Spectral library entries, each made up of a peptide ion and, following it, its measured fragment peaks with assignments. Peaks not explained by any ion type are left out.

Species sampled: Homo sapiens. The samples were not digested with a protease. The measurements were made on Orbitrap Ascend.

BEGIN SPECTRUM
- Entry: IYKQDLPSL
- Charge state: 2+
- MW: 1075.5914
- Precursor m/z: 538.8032
mass/charge,Int.,annotation
132.102,10,y1
136.076,21,imm(Y)
219.135,7,y2
249.160,15,a2
277.155,5,b2
316.187,20,y3
485.271,9,int KQDL
648.335,8,b5
761.424,10,b6
800.450,11,y7
928.480,100,b8-NH3
946.480,6,y8-NH3
963.519,10,y8
END SPECTRUM
Match confidence: secure, 99%